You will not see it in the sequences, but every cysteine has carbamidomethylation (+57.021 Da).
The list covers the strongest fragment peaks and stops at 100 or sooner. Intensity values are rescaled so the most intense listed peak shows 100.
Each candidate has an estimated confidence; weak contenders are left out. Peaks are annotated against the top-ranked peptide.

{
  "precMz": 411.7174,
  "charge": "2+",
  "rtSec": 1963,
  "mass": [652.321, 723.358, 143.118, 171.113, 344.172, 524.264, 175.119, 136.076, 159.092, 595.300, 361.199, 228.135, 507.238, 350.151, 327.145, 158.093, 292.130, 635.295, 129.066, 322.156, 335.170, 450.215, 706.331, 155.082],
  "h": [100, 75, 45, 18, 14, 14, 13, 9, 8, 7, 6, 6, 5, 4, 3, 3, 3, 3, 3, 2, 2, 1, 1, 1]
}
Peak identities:
129.066,int(AG)
136.076,imm Y
143.118,a2
158.093,y1-NH3
159.092,imm W
171.113,b2
175.119,y1
228.135,b3
292.130,int(GAY)
322.156,int(YW-CO)
344.172,y2-NH3
350.151,int(YW)
361.199,y2
507.238,y3-NH3
524.264,y3
595.300,y4
635.295,y5-NH3
652.321,y5
706.331,y6-NH3
723.358,y6
Best candidate: VAGAYWR
Certainty: 0.99
Mods: none
Calculated mass: 821.4184 Da
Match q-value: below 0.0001
Protein: Threonine--tRNA ligase (thrS, Q57D65)
Residues: 204-210
Observed mass: 821.420 Da
Residues whose order the peaks leave open: none

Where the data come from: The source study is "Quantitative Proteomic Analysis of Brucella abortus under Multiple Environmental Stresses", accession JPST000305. The specimen is from Brucella abortus. Protein digestion was performed with trypsin. The measurements were made on Q Exactive.